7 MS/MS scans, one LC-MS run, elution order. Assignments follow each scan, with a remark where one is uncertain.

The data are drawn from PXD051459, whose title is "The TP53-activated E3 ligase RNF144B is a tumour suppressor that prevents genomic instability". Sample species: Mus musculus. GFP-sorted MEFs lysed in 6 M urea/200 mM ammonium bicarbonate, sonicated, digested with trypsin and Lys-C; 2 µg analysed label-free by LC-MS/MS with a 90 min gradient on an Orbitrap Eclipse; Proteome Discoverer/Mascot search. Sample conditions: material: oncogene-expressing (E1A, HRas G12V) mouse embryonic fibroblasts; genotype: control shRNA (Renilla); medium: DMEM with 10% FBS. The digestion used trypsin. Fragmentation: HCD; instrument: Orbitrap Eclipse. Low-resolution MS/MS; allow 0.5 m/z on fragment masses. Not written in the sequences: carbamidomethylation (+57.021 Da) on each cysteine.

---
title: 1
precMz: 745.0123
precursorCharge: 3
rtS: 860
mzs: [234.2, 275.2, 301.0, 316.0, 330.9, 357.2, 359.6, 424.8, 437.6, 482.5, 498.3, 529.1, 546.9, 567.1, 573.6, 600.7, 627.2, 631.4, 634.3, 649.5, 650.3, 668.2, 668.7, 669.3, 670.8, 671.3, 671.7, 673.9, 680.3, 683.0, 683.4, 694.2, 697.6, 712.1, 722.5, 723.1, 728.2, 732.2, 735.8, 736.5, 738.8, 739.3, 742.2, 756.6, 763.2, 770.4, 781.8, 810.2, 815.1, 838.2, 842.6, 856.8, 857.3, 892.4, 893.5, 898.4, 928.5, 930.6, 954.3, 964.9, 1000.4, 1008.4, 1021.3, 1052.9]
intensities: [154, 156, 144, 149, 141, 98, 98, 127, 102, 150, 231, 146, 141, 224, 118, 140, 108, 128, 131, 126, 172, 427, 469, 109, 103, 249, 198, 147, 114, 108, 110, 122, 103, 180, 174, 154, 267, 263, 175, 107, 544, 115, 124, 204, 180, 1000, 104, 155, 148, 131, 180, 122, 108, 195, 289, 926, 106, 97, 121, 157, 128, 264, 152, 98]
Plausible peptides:
1. ADRDAAAVKPTEN[Deamidated]NEEESASK: highly likely, 95%
Mods: deamidation on N13; Chemical formula: C89H145N27O40; Bond coverage: 10 of 20; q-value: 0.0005; Protein's organism: Mus musculus
Interpreted peaks: 770.4: b8 | 898.4: b9 | 668.7: y12^2 | 893.5: y8 | 1008.4: y9 | 671.3: b7 | 498.3: b10^2 | 650.3: y6 | 964.9: b18^2 | 234.2: y2 | 1000.4: b19^2 | 856.8: b16^2 | 739.3: precursor-H2O^3 | 781.8: y14^2 | 670.8: b13^2

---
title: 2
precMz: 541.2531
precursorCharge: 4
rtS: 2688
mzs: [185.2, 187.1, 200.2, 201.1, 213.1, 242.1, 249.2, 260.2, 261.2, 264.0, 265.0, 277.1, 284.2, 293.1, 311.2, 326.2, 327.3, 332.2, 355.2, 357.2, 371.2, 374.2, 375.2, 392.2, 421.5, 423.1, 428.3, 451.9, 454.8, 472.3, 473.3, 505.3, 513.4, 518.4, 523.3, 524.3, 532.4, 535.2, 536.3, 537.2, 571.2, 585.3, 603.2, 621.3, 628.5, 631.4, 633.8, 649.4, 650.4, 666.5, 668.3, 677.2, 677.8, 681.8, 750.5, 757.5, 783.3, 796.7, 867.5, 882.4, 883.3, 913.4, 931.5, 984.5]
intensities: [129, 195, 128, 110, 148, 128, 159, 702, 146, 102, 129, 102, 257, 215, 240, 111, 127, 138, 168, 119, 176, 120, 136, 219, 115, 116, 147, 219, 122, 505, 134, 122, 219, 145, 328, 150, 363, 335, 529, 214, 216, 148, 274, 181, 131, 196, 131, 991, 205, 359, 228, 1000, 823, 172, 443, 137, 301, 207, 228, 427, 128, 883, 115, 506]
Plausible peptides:
1. KYEDICPSTHNMDVPN[Deamidated]IK: highly likely, 95%
Mods: deamidation on N16; Chemical formula: C92H144N24O32S2; Bond coverage: 10 of 17; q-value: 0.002
Interpreted peaks: 677.2: y12^2 | 649.4: b5 | 913.4: y8-H2O | 260.2: y2 | 536.3: b4 | 472.3: y4 | 535.2: y9^2 | 668.3: y6-H2O or y12-H2O^2 | 571.2: y5 | 537.2: b4 isotope | 796.7: b13^2 | 650.4: b5 isotope | 631.4: b5-H2O | 621.3: a5 | 585.3: y10^2 | 757.5: y13^2 | 375.2: y3 | 473.3: y4 isotope | 357.2: y3-H2O or y9^3 | 931.5: y8

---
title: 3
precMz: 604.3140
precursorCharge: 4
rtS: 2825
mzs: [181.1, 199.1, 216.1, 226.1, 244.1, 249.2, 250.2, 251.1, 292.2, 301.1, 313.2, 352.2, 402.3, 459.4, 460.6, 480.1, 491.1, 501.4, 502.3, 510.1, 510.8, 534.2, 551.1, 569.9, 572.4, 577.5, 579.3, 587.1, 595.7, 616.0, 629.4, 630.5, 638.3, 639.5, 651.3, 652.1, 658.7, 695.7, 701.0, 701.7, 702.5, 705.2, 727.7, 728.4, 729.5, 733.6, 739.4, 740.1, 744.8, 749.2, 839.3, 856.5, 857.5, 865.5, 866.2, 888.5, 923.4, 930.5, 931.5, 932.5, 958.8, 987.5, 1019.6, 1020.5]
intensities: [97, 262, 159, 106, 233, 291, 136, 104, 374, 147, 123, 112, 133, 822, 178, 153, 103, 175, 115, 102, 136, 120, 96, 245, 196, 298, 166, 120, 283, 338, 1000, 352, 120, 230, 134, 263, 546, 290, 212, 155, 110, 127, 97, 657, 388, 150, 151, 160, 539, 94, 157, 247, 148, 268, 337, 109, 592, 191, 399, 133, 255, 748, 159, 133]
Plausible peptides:
1. VVNEGADGGQSVYHIHLHVLGGR: almost certain, 99%
Mods: none; Chemical formula: C105H164N34O32; Bond coverage: 13 of 22; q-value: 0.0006; Protein's organism: Mus musculus; Specificity: one end was not made by the enzyme
Interpreted peaks: 987.5: y19^2 | 728.4: b21^3 | 923.4: y17^2 | 658.7: y19^3 | 744.8: y13^2 | 616.0: y17^3 | 577.5: y16^3 | 865.5: y16^2 | 199.1: b2 | 958.8: y18^2 | 701.0: y12^2 | 501.4: y5 or y9^2 | 651.3: y11^2 | 402.3: y4 | 313.2: b3 | 638.3: y6 | 888.5: y8 | 181.1: b2-H2O

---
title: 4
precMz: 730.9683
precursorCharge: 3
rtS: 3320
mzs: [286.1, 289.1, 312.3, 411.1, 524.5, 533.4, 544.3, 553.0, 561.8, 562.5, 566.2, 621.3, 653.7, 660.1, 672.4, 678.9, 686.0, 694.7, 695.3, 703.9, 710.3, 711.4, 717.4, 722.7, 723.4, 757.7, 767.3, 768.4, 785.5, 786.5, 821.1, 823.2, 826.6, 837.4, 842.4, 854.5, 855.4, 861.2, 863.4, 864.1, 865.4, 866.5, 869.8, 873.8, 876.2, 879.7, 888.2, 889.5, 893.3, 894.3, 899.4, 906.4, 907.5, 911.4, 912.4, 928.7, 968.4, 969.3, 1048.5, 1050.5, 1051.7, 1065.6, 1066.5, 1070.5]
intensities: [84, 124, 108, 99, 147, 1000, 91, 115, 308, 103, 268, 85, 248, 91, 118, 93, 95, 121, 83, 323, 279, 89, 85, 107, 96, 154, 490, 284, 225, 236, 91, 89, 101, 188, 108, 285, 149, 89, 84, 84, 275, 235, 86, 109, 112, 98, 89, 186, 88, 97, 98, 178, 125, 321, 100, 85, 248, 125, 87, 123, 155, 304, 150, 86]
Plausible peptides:
1. NMGGPYGGGN[Deamidated]YGPGGSGGSGGYGGR: less likely, 20%
2. N[Deamidated]MGGPYGGGNYGPGGSGGSGGYGGR: less likely, 20%
Localization is not certain.
Interpreted peaks under the best match: 533.4: y13^2 | 767.3: y9 | 703.9: b16-H2O^2 | 911.4: y11 | 561.8: y14^2 | 1065.6: y13 | 854.5: y10 | 768.4: y9 isotope | 710.3: y8 | 566.2: y6 | 968.4: y12 | 786.5: y19^2 | 906.4: b10 | 1066.5: y13 isotope | 855.4: y10 isotope | 969.3: y12 isotope | 907.5: b10 isotope | 289.1: y3 | 912.4: y11 isotope | 711.4: y8 isotope | 888.2: b10-H2O | 286.1: b3-NH3

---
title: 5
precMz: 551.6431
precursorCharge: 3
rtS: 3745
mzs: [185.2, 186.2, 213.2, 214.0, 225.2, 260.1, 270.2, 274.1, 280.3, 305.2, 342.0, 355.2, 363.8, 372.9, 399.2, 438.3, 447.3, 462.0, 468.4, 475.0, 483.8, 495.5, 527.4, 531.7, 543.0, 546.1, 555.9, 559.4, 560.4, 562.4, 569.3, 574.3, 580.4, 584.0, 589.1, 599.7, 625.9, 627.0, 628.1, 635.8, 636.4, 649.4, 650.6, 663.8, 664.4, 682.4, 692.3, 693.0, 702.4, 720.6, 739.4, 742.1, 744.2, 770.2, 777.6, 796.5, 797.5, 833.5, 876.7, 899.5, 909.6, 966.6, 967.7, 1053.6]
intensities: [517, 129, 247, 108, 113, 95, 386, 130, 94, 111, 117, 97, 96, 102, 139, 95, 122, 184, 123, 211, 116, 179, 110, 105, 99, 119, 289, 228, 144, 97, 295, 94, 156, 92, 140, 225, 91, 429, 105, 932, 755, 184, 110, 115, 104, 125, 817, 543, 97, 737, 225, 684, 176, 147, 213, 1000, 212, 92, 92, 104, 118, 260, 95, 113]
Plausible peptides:
1. VAVICGSGLGGLTAHLK: almost certain, 99%
Mods: only the fixed ones; Chemical formula: C72H125N21O21S; Bond coverage: 13 of 16; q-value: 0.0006; Specificity: one end was not made by the enzyme
Interpreted peaks: 796.5: y8 | 635.8: y13^2 | 692.3: y14^2 | 742.1: y15^2 | 270.2: b3 | 569.3: y5 | 555.9: y12^2 | 966.6: y10 | 739.4: y7 | 777.6: y16^2 | 797.5: y8 isotope | 399.2: y8^2 | 682.4: y6 | 468.4: y4 | 909.6: y9 | 483.8: y10^2 | 1053.6: y11 | 527.4: y11^2 | 664.4: y6-H2O | 372.9: b8^2 | 543.0: b12^2 | 355.2: a4 | 363.8: b8-H2O^2 | 967.7: y10 isotope

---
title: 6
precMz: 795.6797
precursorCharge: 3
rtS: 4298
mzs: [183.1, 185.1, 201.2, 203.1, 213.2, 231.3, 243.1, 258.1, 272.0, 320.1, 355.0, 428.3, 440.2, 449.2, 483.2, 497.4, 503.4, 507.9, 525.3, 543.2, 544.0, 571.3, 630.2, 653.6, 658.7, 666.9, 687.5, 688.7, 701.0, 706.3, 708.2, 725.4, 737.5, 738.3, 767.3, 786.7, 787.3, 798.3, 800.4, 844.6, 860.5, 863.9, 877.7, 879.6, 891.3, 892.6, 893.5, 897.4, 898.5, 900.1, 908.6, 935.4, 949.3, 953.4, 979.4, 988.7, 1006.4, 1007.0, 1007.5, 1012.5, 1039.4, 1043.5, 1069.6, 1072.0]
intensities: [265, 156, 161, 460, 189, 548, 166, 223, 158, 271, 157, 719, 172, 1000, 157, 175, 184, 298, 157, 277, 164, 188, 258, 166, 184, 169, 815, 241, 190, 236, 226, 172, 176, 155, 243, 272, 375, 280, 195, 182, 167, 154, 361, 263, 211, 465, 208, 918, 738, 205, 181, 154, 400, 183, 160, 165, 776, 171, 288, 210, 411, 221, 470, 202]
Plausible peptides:
1. RCELCDDGYFGDPLGSN[Deamidated]GPVR: highly likely, 90%
Mods: deamidation on N17; Chemical formula: C99H149N29O36S2; Bond coverage: 9 of 20; Protein's organism: Mus musculus
Interpreted peaks: 449.2: y9^2 | 897.4: y9 | 687.5: b11^2 or y7 | 1006.4: b8 | 428.3: y4 | 1069.6: y11 | 949.3: b7 | 543.2: y5 | 630.2: y6 | 1012.5: y10 | 800.4: y8 | 658.7: b10^2 | 979.4: b17^2 | 525.3: y5-H2O

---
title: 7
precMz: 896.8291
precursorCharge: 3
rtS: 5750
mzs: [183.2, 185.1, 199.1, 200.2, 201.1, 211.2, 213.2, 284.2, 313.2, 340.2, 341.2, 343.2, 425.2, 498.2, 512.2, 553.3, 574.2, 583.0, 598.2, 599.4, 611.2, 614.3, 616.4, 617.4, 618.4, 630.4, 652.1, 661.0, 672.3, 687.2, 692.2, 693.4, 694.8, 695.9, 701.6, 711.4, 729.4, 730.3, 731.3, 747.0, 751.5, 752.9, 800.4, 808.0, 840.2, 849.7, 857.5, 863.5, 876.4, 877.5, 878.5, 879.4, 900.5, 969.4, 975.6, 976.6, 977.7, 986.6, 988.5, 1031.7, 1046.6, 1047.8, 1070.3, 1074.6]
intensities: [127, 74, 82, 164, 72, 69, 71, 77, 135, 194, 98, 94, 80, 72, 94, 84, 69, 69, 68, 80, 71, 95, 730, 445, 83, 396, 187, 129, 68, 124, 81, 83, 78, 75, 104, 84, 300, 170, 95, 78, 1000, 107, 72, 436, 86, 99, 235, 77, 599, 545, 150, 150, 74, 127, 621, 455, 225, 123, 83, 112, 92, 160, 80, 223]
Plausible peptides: unidentified